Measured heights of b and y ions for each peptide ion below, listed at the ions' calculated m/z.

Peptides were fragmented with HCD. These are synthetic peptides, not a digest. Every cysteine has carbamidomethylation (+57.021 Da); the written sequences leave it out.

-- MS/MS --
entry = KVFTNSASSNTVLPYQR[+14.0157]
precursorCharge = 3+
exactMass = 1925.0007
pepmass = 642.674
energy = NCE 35
M/Z | Rel. Int. | annotation
:--- | :--- | :---
189.135 | 13 | y1
228.171 | 3 | b2
289.158 | 21 | y4^2+
317.193 | 5 | y2
345.700 | 4 | y5^2+
375.239 | 3 | b3
476.287 | 2 | b4
480.257 | 11 | y3
569.280 | 7 | b11^2+
577.309 | 100 | y4
677.362 | 4 | b6
690.393 | 60 | y5
748.399 | 6 | b7
789.462 | 18 | y6
835.431 | 6 | b8
890.509 | 6 | y7
922.463 | 5 | b9
1004.552 | 2 | y8
1036.506 | 6 | b10
1137.553 | 6 | b11
1236.622 | 1 | b12

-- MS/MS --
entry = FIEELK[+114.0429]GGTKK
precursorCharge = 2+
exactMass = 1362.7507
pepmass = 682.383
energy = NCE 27
M/Z | Rel. Int. | annotation
:--- | :--- | :---
147.113 | 14 | y1
261.160 | 50 | b2
275.208 | 6 | y2
376.255 | 4 | y3
390.202 | 18 | b3
423.264 | 3 | y7^2+
433.277 | 5 | y4
487.785 | 8 | y8^2+
490.298 | 42 | y5
519.245 | 22 | b4
552.306 | 70 | y9^2+
608.848 | 36 | y10^2+
632.329 | 8 | b5
732.436 | 40 | y6
845.520 | 28 | y7
874.467 | 11 | b6
931.488 | 2 | b7
974.563 | 39 | y8
988.510 | 2 | b8
1089.557 | 3 | b9
1103.605 | 100 | y9
1216.690 | 3 | y10
1217.652 | 7 | b10

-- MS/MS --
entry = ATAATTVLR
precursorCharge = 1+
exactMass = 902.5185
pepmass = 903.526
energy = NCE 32
M/Z | Rel. Int. | annotation
:--- | :--- | :---
175.119 | 100 | y1
244.129 | 10 | b3
288.203 | 16 | y2
315.166 | 14 | b4
387.271 | 8 | y3
416.214 | 15 | b5
488.319 | 8 | y4
517.262 | 15 | b6
660.404 | 8 | y6

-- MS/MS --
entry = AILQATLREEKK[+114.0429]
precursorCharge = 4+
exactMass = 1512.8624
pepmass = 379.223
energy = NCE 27
M/Z | Rel. Int. | annotation
:--- | :--- | :---
185.128 | 16 | b2
261.156 | 12 | y1
298.213 | 1 | b3
389.251 | 4 | y2
402.222 | 1 | y5^2+
443.921 | 2 | y10^3+
458.764 | 4 | y6^2+
509.288 | 12 | y7^2+
518.293 | 2 | y3
544.807 | 100 | y8^2+
563.317 | 1 | b10^2+
608.836 | 54 | y9^2+
647.336 | 2 | y4
665.378 | 6 | y10^2+
916.521 | 2 | y6
1017.569 | 2 | y7

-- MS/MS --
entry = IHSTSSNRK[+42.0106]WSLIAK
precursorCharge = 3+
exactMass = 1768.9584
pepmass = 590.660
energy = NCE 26
M/Z | Rel. Int. | annotation
:--- | :--- | :---
147.113 | 3 | y1
218.150 | 5 | y2
251.150 | 25 | b2
338.182 | 3 | b3
663.831 | 4 | b11^2+
666.375 | 2 | y11^2+
716.899 | 10 | y12^2+
720.373 | 7 | b12^2+
760.415 | 100 | y13^2+
776.915 | 3 | b13^2+
812.434 | 3 | b14^2+
828.944 | 6 | y14^2+

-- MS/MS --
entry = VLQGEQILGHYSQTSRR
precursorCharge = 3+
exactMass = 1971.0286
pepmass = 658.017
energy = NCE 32
M/Z | Rel. Int. | annotation
:--- | :--- | :---
175.119 | 14 | y1
213.160 | 18 | b2
341.218 | 5 | b3
449.230 | 2 | y7^2+
517.760 | 3 | y8^2+
546.271 | 19 | y9^2+
602.813 | 27 | y10^2+
659.355 | 15 | y11^2+
723.384 | 22 | y12^2+
734.390 | 2 | y6
787.905 | 14 | y13^2+
816.416 | 100 | y14^2+
880.445 | 75 | y15^2+
897.454 | 1 | y7
936.987 | 12 | y16^2+

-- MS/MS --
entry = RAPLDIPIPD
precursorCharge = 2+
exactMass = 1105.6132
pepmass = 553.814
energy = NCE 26
M/Z | Rel. Int. | annotation
:--- | :--- | :---
231.098 | 100 | y2
333.700 | 2 | b6^2+
382.227 | 7 | b7^2+
441.234 | 3 | y4
553.309 | 13 | b5
554.318 | 3 | y5
666.393 | 23 | b6
876.530 | 82 | b8

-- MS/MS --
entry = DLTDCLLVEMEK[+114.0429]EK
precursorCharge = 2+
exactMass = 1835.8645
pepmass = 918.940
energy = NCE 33
M/Z | Rel. Int. | annotation
:--- | :--- | :---
147.113 | 7 | y1
229.118 | 32 | b2
330.166 | 20 | b3
445.193 | 8 | b4
518.293 | 37 | y3
605.224 | 18 | b5
647.336 | 22 | y4
718.308 | 17 | b6
778.376 | 36 | y5
907.419 | 87 | y6
1006.487 | 100 | y7
1119.571 | 99 | y8
1232.656 | 36 | y9
1392.686 | 17 | y10
1507.713 | 18 | y11

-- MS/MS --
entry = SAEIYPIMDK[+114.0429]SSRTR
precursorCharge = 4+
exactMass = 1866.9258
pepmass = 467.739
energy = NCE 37
M/Z | Rel. Int. | annotation
:--- | :--- | :---
159.076 | 28 | b2
175.119 | 25 | y1
276.167 | 7 | y2
288.119 | 41 | b3
401.203 | 15 | b4
424.738 | 48 | y6^2+
435.563 | 6 | y10^3+
482.252 | 31 | y7^2+
547.772 | 100 | y8^2+
564.266 | 3 | b5
565.279 | 3 | b14^3+
604.314 | 44 | y9^2+
606.332 | 5 | y5
652.841 | 69 | y10^2+
661.319 | 4 | b6
734.372 | 14 | y11^2+
848.470 | 3 | y6

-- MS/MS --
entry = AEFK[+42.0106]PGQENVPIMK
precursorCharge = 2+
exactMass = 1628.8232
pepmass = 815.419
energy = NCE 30
M/Z | Rel. Int. | annotation
:--- | :--- | :---
147.113 | 5 | y1
201.087 | 15 | b2
278.153 | 11 | y2
348.155 | 10 | b3
391.237 | 2 | y3
488.290 | 47 | y4
518.261 | 11 | b4
556.792 | 15 | y10^2+
587.359 | 3 | y5
641.845 | 9 | y11^2+
701.401 | 4 | y6
830.444 | 5 | y7
1015.524 | 6 | y9
1112.577 | 100 | y10
1282.682 | 2 | y11